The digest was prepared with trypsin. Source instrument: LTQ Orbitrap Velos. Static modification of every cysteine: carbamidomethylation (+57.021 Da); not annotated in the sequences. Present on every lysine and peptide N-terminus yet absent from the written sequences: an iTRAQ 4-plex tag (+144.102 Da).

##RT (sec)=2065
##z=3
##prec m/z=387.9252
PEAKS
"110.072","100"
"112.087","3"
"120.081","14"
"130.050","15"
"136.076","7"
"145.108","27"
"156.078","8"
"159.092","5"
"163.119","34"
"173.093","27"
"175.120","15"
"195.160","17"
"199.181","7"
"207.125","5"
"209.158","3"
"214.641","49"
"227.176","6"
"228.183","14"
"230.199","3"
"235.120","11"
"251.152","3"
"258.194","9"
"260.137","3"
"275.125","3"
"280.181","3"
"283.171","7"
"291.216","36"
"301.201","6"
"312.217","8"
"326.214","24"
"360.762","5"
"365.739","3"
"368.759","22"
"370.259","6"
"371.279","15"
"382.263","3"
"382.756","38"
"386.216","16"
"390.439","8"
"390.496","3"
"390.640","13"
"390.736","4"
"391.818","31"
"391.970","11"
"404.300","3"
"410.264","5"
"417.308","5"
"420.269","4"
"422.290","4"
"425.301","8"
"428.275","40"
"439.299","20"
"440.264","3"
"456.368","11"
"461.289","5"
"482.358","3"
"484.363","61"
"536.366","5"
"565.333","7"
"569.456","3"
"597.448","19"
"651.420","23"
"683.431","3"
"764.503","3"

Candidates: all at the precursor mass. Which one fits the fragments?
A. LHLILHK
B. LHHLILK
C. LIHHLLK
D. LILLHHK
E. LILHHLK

D
Totals of matched b and y ions: 4 for A, 3 for B, 4 for C, 9 for D and 5 for E.

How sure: 0.90
Identified fragments:
110.07: H immonium
145.11: tag ion
199.18: IL-CO internal
214.64: y2++
227.18: IL internal
230.20: a1
251.15: LH internal
258.19: b1
275.13: HH internal
283.17: y3++
291.22: y1
371.28: b2
410.26: y2-H2O
428.28: y2
456.37: a3
484.36: b3
565.33: y3
569.46: a4
597.45: b4